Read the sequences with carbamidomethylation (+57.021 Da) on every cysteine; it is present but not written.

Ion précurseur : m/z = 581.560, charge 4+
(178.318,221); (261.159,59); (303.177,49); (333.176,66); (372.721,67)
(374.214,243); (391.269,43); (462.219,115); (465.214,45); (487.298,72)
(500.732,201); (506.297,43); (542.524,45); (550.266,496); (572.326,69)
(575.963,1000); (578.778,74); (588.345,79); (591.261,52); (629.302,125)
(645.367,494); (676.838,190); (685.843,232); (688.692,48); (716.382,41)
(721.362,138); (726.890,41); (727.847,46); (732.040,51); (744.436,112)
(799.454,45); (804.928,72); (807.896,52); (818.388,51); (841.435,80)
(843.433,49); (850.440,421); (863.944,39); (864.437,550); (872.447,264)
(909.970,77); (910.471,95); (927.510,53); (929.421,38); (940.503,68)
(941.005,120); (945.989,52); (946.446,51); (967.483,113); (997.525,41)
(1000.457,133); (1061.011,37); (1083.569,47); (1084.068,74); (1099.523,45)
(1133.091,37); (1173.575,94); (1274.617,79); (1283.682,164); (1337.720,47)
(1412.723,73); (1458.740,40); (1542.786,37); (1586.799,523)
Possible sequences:
#1 LFLDHPQQILDRDTIGNATR | 90%
Formula: C101H163N31O32; Monoisotopic mass: 2322.2080 Da; Intensity explained: 13%; Cleavages seen: 10 of 19; Residues whose order the peaks leave open: P6-D11, R12-D13, T14-G16, A18-T19
Labelled peaks: b2 = 261.159, c3 = 391.269, c4 = 506.297, z7 = 716.382, z19^3 = 732.040, c13^2 = 804.928, z15^2 = 841.435, z16^2 = 909.970, z16^2 isotope = 910.471, c16^2 = 940.503, c16^2 isotope = 941.005, z17^2 = 967.483, c17^2 = 997.525, c19^2 = 1083.569, c19^2 isotope = 1084.068, c11 = 1337.720
Probably mixed in: ISDEELNQAVGTIAQR [z=3] - y2 = 303.177, y3 = 374.214, y4 = 487.298, y5 = 588.345, y6 = 645.367, y7 = 744.436, b8 = 929.421, b9 = 1000.457, b10 = 1099.523

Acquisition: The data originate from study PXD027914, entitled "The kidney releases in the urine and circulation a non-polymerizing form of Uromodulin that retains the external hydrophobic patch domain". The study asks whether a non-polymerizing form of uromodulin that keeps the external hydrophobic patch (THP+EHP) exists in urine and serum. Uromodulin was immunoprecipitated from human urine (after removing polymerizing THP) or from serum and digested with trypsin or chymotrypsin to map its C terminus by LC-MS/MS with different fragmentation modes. Experimental condition: organism: Homo sapiens; method: Orbitrap Fusion Lumos, trypsin digest, EThcD. Proteins were cut into peptides with trypsin. Acquired with EThcD fragmentation.